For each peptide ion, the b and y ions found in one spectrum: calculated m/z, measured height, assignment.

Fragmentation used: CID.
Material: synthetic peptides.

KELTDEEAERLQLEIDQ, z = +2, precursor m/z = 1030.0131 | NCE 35
371.229 | 1% "b3"
375.187 | 1% "y3"
472.277 | 1% "b4"
504.230 | 1% "y4"
523.238 | 1% "b9^2+"
572.304 | 1% "y9^2+"
587.304 | 6% "b5"
601.288 | 1% "b10^2+"
607.822 | 1% "y10^2+"
617.314 | 2% "y5"
672.344 | 1% "y11^2+"
716.346 | 2% "b6"
721.860 | 5% "b12^2+"
745.373 | 2% "y6"
778.402 | 12% "b13^2+"
794.378 | 1% "y13^2+"
842.923 | 30% "b14^2+"
845.389 | 3% "b7"
858.457 | 2% "y7"
899.465 | 42% "b15^2+"
901.444 | 2% "y15^2+"
916.426 | 2% "b8"
956.979 | 100% "b16^2+"
965.966 | 5% "y16^2+"
1014.558 | 5% "y8"
1045.468 | 3% "b9"
1143.600 | 3% "y9"
1201.570 | 5% "b10"
1214.638 | 5% "y10"
1314.654 | 6% "b11"
1343.680 | 3% "y11"
1442.712 | 9% "b12"
1472.723 | 8% "y12"
1555.796 | 6% "b13"
1587.750 | 2% "y13"
1684.839 | 3% "b14"
1688.797 | 3% "y14"
1797.923 | 1% "b15"
1801.881 | 2% "y15"
1912.950 | 1% "b16"
1930.924 | 1% "y16"

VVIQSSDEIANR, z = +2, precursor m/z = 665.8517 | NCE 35
199.144 | 7% "b2"
289.162 | 12% "y2"
312.228 | 11% "b3"
359.180 | 1% "y6^2+"
360.199 | 36% "y3"
440.287 | 14% "b4"
446.212 | 1% "y8^2+"
473.283 | 17% "y4"
510.241 | 12% "y9^2+"
527.319 | 8% "b5"
566.783 | 100% "y10^2+"
602.326 | 12% "y5"
614.351 | 3% "b6"
616.318 | 7% "y11^2+"
717.353 | 17% "y6"
729.378 | 6% "b7"
804.385 | 34% "y7"
858.420 | 12% "b8"
891.417 | 77% "y8"
971.504 | 25% "b9"
1019.475 | 37% "y9"
1042.542 | 11% "b10"
1132.559 | 25% "y10"
1156.584 | 4% "b11"
1231.628 | 1% "y11"

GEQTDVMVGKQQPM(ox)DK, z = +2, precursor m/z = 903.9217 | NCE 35
262.140 | 1% "y2"
315.130 | 3% "b3"
409.175 | 4% "y3"
416.178 | 5% "b4"
474.234 | 2% "y8^2+"
506.228 | 61% "y4"
523.253 | 2% "b10^2+"
523.769 | 2% "y9^2+"
531.205 | 9% "b5"
587.282 | 1% "b11^2+"
589.289 | 4% "y10^2+"
630.273 | 18% "b6"
634.286 | 8% "y5"
638.823 | 16% "y11^2+"
651.311 | 2% "b12^2+"
696.336 | 8% "y12^2+"
746.860 | 13% "y13^2+"
761.313 | 25% "b7"
762.345 | 26% "y6"
773.355 | 1% "b14^2+"
810.890 | 26% "y14^2+"
830.869 | 19% "b15^2+"
860.382 | 46% "b8"
875.411 | 3% "y15^2+"
890.440 | 14% "y7"
917.403 | 8% "b9"
947.461 | 100% "y8"
1045.498 | 6% "b10"
1046.530 | 49% "y9"
1173.557 | 18% "b11"
1177.570 | 56% "y10"
1276.639 | 26% "y11"
1301.615 | 84% "b12"
1391.666 | 7% "y12"
1398.668 | 1% "b13"
1492.713 | 4% "y13"
1545.704 | 2% "b14"
1620.772 | 1% "y14"
1660.731 | 9% "b15"

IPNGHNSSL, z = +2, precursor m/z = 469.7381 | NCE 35
211.144 | 4% "b2"
219.134 | 9% "y2"
260.137 | 1% "b5^2+"
279.138 | 1% "y5^2+"
306.166 | 2% "y3"
307.648 | 1% "y6^2+"
317.159 | 1% "b6^2+"
325.187 | 1% "b3"
360.675 | 9% "b7^2+"
364.670 | 2% "y7^2+"
382.208 | 2% "b4"
404.191 | 35% "b8^2+"
413.196 | 100% "y8^2+"
420.209 | 3% "y4"
519.267 | 5% "b5"
557.268 | 1% "y5"
614.289 | 2% "y6"
633.310 | 6% "b6"
720.342 | 14% "b7"
728.332 | 10% "y7"
807.374 | 7% "b8"
825.385 | 17% "y8"

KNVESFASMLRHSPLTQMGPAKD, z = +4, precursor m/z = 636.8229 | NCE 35
236.132 | 1% "b4^2+"
243.145 | 3% "b2"
244.129 | 3% "y5^2+"
262.140 | 9% "y2"
309.649 | 1% "y6^2+"
333.177 | 2% "y3"
342.214 | 3% "b3"
353.182 | 1% "b6^2+"
421.889 | 2% "b11^3+"
424.203 | 7% "y8^2+"
430.230 | 15% "y4"
432.217 | 2% "b8^2+"
467.575 | 5% "b12^3+"
471.256 | 6% "b4"
487.251 | 57% "y5"
496.586 | 20% "b13^3+"
497.737 | 6% "b9^2+"
517.608 | 4% "y14^3+"
529.271 | 44% "y10^2+"
554.279 | 8% "b10^2+"
558.288 | 16% "b5"
561.289 | 19% "y15^3+"
566.631 | 54% "b15^3+"
572.787 | 12% "y11^2+"
590.299 | 13% "y16^3+"
600.314 | 46% "b16^3+"
613.978 | 13% "y17^3+"
618.292 | 58% "y6"
641.316 | 2% "y12^2+"
643.000 | 36% "b17^3+"
663.001 | 12% "y18^3+"
686.680 | 30% "b18^3+"
692.012 | 6% "y19^3+"
700.859 | 27% "b12^2+"
705.687 | 58% "b19^3+"
719.367 | 3% "y13^2+"
738.038 | 13% "b20^3+"
744.375 | 52% "b13^2+"
746.350 | 24% "y7"
761.717 | 92% "b21^3+"
768.049 | 15% "y21^3+"
775.909 | 10% "y14^2+"
776.394 | 12% "b7"
804.416 | 24% "b22^3+"
806.063 | 100% "y22^3+"
841.429 | 12% "y15^2+"
847.398 | 22% "y8"
849.443 | 39% "b15^2+"
863.426 | 4% "b8"
884.945 | 24% "y16^2+"
899.967 | 12% "b16^2+"
920.464 | 7% "y17^2+"
960.482 | 3% "y9"
963.996 | 17% "b17^2+"
993.998 | 6% "y18^2+"
994.466 | 7% "b9"
1029.517 | 6% "b18^2+"
1037.514 | 4% "y19^2+"
1057.535 | 15% "y10"
1102.035 | 10% "y20^2+"
1106.554 | 1% "b20^2+"
1107.550 | 1% "b10"
1144.567 | 2% "y11"
1263.651 | 1% "b11"
1281.626 | 1% "y12"
1400.710 | 1% "b12"
1487.742 | 1% "b13"

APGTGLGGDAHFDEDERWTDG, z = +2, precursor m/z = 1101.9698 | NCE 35
327.166 | 1% "b4"
384.188 | 1% "b5"
478.193 | 1% "y4"
497.272 | 2% "b6"
541.257 | 1% "b12^2+"
554.293 | 1% "b7"
611.315 | 2% "b8"
634.294 | 8% "y5"
635.255 | 2% "y10^2+"
663.291 | 1% "b14^2+"
703.784 | 1% "y11^2+"
720.805 | 1% "b15^2+"
726.342 | 18% "b9"
739.303 | 1% "y12^2+"
763.337 | 43% "y6"
785.326 | 1% "b16^2+"
796.816 | 1% "y13^2+"
797.379 | 3% "b10"
825.327 | 2% "y14^2+"
853.838 | 4% "y15^2+"
863.377 | 8% "b17^2+"
878.364 | 9% "y7"
910.380 | 6% "y16^2+"
934.438 | 12% "b11"
938.890 | 11% "y17^2+"
956.416 | 10% "b18^2+"
989.414 | 18% "y18^2+"
1007.406 | 36% "y8"
1017.925 | 100% "y19^2+"
1064.454 | 85% "b20^2+"
1066.451 | 24% "y20^2+"
1081.506 | 10% "b12"
1122.433 | 14% "y9"
1196.533 | 17% "b13"
1269.502 | 18% "y10"
1325.576 | 6% "b14"
1406.561 | 15% "y11"
1440.603 | 30% "b15"
1477.598 | 34% "y12"
1569.645 | 5% "b16"
1592.625 | 2% "y13"
1649.646 | 5% "y14"
1706.668 | 12% "y15"
1725.746 | 1% "b17"
1819.752 | 1% "y16"
1876.773 | 2% "y17"
1977.821 | 1% "y18"

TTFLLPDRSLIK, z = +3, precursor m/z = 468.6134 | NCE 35
147.113 | 1% "y1"
187.144 | 1% "y3^2+"
203.103 | 8% "b2"
260.197 | 1% "y2"
308.711 | 1% "y5^2+"
350.171 | 1% "b3"
366.224 | 1% "y6^2+"
373.281 | 1% "y3"
414.751 | 2% "y7^2+"
460.313 | 1% "y4"
516.280 | 1% "b9^2+"
527.835 | 7% "y9^2+"
572.822 | 1% "b10^2+"
576.339 | 1% "b5"
601.369 | 100% "y10^2+"
616.414 | 1% "y5"
629.364 | 1% "b11^2+"
651.893 | 4% "y11^2+"
673.392 | 1% "b6"
731.441 | 1% "y6"
788.419 | 1% "b7"
828.494 | 1% "y7"
941.578 | 1% "y8"
1144.636 | 1% "b10"

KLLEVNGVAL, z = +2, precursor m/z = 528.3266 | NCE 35
203.139 | 41% "y2"
242.186 | 1% "b2"
292.194 | 1% "b5^2+"
302.207 | 1% "y3"
349.216 | 1% "b6^2+"
355.270 | 7% "b3"
359.229 | 3% "y4"
377.727 | 1% "b7^2+"
427.261 | 12% "b8^2+"
462.779 | 69% "b9^2+"
473.272 | 16% "y5"
484.313 | 14% "b4"
572.340 | 9% "y6"
583.381 | 23% "b5"
697.424 | 7% "b6"
701.383 | 8% "y7"
754.446 | 4% "b7"
814.467 | 3% "y8"
853.514 | 100% "b8"
924.551 | 48% "b9"
927.551 | 1% "y9"

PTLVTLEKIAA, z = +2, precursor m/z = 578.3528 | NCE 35
199.108 | 6% "b2"
266.160 | 1% "y5^2+"
274.176 | 2% "y3"
312.192 | 13% "b3"
373.226 | 1% "y7^2+"
402.271 | 7% "y4"
411.260 | 23% "b4"
441.768 | 15% "b8^2+"
479.303 | 4% "y9^2+"
498.310 | 44% "b9^2+"
512.308 | 15% "b5"
529.826 | 4% "y10^2+"
531.314 | 14% "y5"
533.829 | 100% "b10^2+"
625.392 | 11% "b6"
644.398 | 16% "y6"
745.445 | 43% "y7"
754.435 | 18% "b7"
844.514 | 19% "y8"
882.529 | 19% "b8"
957.598 | 17% "y9"
995.614 | 34% "b9"
1058.646 | 3% "y10"
1066.651 | 4% "b10"